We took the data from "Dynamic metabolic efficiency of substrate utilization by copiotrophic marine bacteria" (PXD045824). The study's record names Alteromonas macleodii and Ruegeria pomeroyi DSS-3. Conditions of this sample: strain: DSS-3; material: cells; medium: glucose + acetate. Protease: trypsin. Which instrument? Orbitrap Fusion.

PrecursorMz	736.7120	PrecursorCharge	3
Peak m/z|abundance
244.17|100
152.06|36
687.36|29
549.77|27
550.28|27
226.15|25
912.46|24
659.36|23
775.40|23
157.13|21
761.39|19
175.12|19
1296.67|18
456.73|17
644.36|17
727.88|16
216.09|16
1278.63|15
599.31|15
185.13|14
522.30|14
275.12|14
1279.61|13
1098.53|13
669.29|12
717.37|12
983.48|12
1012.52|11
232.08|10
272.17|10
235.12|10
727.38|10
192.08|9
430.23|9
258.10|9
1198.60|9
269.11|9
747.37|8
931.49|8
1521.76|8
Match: ALLDHHPAGGEVVHMTIGEPK 0.99
Formula: C97H154N28O29S
Calculated monoisotopic mass: 2207.1157 Da
Share of listed intensity explained: 63%
Bonds covered: 10 of 20
Organism: Ruegeria pomeroyi
Observed mass: 2207.114 Da
Identified fragments:
157.13	a2+
185.13	b2+
226.15	y2-H2O+
235.12	internal HP
244.17	y2+
269.11	internal HM
275.12	internal HH
430.23	y4+
456.73	b9++
549.77	b11++
599.31	b12++
644.36	y6+
659.36	a6+
687.36	b6+
717.37	b14++
761.39	y15++
775.40	y7+
912.46	b9+
1098.53	b11+
1296.67	b13+
1521.76	y15+